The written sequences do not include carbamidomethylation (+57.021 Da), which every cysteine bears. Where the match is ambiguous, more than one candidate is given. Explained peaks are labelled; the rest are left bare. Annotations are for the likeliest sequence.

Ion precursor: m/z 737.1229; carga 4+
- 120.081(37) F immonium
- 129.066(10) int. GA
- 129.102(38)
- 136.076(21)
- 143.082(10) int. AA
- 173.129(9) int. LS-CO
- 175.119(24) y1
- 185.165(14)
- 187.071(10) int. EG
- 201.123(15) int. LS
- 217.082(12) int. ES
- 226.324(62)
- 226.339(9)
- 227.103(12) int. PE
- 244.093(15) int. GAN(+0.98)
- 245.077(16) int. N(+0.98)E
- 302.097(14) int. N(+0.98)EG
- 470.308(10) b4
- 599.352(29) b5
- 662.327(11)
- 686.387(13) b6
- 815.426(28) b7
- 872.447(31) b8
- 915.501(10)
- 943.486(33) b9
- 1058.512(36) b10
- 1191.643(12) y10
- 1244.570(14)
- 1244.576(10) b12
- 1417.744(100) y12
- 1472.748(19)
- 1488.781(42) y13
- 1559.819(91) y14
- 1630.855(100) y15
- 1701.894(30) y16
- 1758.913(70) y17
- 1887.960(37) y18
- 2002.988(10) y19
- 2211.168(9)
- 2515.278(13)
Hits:
#1 RLSLESEGAN(+0.98)EGAAAAPELSALEEAFRR: 0.95
Elemental formula: C124H201N37O46 | Calculated mass: 2944.4526 Da | Backbone bonds with an ion: 15 of 27 | Protein's organism: Rattus norvegicus | Precursor neutral mass: 2944.462 Da

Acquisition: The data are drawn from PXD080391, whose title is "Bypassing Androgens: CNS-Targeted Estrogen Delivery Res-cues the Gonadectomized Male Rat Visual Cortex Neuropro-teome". Material from Rattus norvegicus was analysed. Protease used: trypsin. The mass spectrometer was Orbitrap Exploris 480.